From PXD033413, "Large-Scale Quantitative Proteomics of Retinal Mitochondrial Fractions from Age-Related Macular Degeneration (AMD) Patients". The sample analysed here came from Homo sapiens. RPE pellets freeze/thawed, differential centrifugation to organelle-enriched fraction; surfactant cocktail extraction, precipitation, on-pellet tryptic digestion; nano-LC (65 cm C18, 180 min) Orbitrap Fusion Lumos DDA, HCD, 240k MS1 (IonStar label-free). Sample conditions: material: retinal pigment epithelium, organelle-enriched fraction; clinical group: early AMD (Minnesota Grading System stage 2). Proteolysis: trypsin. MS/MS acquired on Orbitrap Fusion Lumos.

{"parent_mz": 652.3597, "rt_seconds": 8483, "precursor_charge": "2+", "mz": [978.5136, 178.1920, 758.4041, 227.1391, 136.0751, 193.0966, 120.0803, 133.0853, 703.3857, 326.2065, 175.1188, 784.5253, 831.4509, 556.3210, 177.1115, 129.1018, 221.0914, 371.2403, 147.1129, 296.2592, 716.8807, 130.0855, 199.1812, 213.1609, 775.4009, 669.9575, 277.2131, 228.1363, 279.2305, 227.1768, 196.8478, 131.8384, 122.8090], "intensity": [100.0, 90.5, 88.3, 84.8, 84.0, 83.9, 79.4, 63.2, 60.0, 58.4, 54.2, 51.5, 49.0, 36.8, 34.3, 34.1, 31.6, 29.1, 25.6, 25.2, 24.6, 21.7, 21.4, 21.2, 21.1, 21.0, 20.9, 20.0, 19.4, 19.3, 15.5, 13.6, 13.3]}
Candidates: {"(ac)-ALVFQFGQPVR": "99%"}
Theoretical neutral mass: 1302.7085 Da; Share of listed intensity explained: 39%; From protein: Trafficking kinesin-binding protein 1 (TRAK1, Q9UPV9); Precursor neutral mass: 1302.705 Da; Residues the ladder does not order: A1-L2, G7-Q8, P9-V10
Interpreted peaks:
175.1188 y1
371.2403 y3
556.3210 y5
703.3857 y6
831.4509 y7
978.5136 y8
227.1391 b2
326.2065 b3
120.0803 imm F